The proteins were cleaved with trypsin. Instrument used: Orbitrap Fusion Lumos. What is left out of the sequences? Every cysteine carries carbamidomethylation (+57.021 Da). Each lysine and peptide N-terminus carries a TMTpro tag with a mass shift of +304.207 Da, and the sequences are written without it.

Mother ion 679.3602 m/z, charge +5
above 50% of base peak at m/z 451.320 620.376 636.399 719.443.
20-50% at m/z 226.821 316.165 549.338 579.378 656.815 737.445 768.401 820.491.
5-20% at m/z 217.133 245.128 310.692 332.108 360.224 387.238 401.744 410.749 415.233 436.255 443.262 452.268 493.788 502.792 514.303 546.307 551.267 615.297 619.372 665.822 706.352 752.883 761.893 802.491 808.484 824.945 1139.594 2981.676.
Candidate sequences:
#1 MIAVTTTSGTGSEVTPFAVVTDDATGQK (highly likely, 90%)
Elemental formula: C134[13C]14H244N32[15N]4O51S | Calculated monoisotopic mass: 3391.7678 Da | Precursor error: -0.9 ppm | Cleavages seen: 11 of 27 | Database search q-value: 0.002
Identified fragments: 451.320 -> y1; 579.378 -> y2; 636.399 -> y3; 737.445 -> y4; 808.484 -> y5; 1139.594 -> y8; 436.255 -> b1; 549.338 -> b2; 620.376 -> b3; 719.443 -> b4; 820.491 -> b5; 619.372 -> y3-NH3; 360.224 -> y4-H2O^2; 217.133 -> int. PF-CO; 245.128 -> int. PF; 316.165 -> int. PFA; 332.108 -> int. TDD; 415.233 -> int. PFAV; 514.303 -> int. PFAVV